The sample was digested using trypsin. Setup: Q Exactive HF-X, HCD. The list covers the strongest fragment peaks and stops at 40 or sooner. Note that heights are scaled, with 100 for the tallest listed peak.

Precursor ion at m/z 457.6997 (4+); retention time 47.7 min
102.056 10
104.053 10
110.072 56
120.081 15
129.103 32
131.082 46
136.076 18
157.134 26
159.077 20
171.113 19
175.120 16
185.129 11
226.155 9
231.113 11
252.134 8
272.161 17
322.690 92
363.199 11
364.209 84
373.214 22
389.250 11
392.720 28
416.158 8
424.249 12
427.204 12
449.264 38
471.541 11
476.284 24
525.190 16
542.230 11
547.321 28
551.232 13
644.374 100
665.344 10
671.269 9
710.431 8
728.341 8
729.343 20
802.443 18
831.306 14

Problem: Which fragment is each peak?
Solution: 175.120: y1 +R; 427.204: y3 +HD; 542.230: y4 +D; 671.269: y5 +E; 831.306: y6 +C(cam); 416.158: y6++; 525.190: y8++ +SM; 471.541: y11+++ +HLI; 159.077: b2 +SA; 131.082: a2; 102.056: immonium E; 104.053: immonium M; 110.072: immonium H

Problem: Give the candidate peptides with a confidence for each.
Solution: SAEQHLISMC(cam)EDHDR
Confidence: 99%